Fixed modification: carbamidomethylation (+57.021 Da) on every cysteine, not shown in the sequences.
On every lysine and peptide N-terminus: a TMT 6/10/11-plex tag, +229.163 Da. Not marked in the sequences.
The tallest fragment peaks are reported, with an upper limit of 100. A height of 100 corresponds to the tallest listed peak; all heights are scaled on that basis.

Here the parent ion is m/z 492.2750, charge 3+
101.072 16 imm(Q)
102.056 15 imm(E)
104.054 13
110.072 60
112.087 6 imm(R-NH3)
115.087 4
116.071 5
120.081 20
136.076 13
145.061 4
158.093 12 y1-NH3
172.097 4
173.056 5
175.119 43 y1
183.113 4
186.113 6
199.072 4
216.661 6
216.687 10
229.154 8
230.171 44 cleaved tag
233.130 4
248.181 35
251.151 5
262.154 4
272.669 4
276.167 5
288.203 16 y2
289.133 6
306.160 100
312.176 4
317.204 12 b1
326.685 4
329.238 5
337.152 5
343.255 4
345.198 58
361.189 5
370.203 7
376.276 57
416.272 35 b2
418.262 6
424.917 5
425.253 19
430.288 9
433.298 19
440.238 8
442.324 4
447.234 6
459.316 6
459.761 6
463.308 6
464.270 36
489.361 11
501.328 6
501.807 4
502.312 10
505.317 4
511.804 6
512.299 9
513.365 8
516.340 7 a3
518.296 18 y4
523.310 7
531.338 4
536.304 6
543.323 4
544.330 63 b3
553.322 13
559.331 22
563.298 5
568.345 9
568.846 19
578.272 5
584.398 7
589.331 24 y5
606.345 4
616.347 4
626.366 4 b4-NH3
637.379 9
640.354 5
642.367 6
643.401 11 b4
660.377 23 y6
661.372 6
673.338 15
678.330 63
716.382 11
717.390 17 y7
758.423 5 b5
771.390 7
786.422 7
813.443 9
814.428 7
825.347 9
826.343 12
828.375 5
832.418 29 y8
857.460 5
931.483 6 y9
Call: SVQVN[+0.9840]GAATELR (prob. 0.99)
PTMs: deamidation on N5; Precursor mass error: +2.8 ppm; Share of listed intensity explained: 30%; Bonds covered: 10 of 11; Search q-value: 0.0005; Protein match: La ribonucleoprotein 4B (Larp4b, A0A8I6AUI4); Species: Rattus norvegicus; Neutral mass: 1473.803 Da; Residues whose order the peaks leave open: T9-E10

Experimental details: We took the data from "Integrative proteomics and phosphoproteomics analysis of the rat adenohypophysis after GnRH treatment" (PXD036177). organism=Rattus norvegicus. Sample details: material: adenohypophysis; multiplexed conditions: negative control and GnRH (gonadorelin) treated. Protease for the digest: trypsin. Instrument: Q Exactive HF (fragmentation by HCD).